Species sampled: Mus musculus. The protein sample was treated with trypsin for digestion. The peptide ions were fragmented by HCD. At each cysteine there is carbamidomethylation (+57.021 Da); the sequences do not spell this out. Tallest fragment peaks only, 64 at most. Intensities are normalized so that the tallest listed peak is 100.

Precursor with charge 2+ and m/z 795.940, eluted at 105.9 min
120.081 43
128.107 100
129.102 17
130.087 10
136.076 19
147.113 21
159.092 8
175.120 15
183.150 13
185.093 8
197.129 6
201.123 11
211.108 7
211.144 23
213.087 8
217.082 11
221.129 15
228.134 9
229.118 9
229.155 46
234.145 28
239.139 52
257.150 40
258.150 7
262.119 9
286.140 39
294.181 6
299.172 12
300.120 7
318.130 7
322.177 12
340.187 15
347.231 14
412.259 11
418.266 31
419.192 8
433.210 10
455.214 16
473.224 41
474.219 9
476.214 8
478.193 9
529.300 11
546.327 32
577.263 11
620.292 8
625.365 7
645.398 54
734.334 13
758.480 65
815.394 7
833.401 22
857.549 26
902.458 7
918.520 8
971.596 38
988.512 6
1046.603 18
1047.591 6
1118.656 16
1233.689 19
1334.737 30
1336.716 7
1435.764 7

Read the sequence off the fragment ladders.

The precursor is at m/z 795.940, its charge is 2+, and its neutral mass is 1589.865 Da.

For the y series, read from the C-terminus and start from water plus a proton (19.018):
y1 147.113: +128.095 = K
y2 234.145: +87.032 = S
y3 347.231: +113.086 = L/I
y4 418.266: +71.035 = A
y5 546.327: +128.061 = Q
y6 645.398: +99.071 = V
y7 758.480: +113.082 = L/I
y8 857.549: +99.069 = V
y9 971.596: +114.047 = N
y10 1118.656: +147.060 = F
y11 1233.689: +115.033 = D
y12 1334.737: +101.048 = T
Beyond the last y ion, up to the whole peptide (MH+): 256.14 = a mass that would fit K + Q, or Q + Q

b-ion ladder, read starting at the N-terminus, from a single proton (1.007):
b2 257.150: +256.143 = a mass that would fit K + Q
b4 473.224: +216.074 = a mass that would fit D + T, or E + S
b5 620.292: +147.068 = F
b6 734.334: +114.042 = N
b7 833.401: +99.067 = V

Reading, N- to C-terminus: [gap 256.143]TDFNVLVQALSK (unresolved stretches are given as masses). Read L as L or I.

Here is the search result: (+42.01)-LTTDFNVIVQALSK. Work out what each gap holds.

(+42.01)-LT accounts for the 256.143 gap (calc. 256.142).
The peptide's calculated mass is 1589.866 Da.

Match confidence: fairly confident
Marked peaks: 120.081 immonium F, 128.107 a(1), 129.102 y(1)-18, 130.087 y(1)-17, 147.113 y(1), 201.123 internal LS, 217.082 internal TD, 228.134 internal VQ, 229.155 a(2), 234.145 y(2), 239.139 b(2)-18, 257.150 b(2), 262.119 internal FN, 299.172 internal VQA, 300.120 internal TTD-18, 318.130 internal TTD, 340.187 b(3)-18, 347.231 y(3), 412.259 internal IVQA, 418.266 y(4), 455.214 b(4)-18, 473.224 b(4), 476.214 internal DFNV, 478.193 internal TDFN, 529.300 y(5)-17, 546.327 y(5), 620.292 b(5), 645.398 y(6), 734.334 b(6), 758.480 y(7), 815.394 b(7)-18, 833.401 b(7), 857.549 y(8), 971.596 y(9), 1118.656 y(10), 1233.689 y(11), 1334.737 y(12), 1435.764 y(13)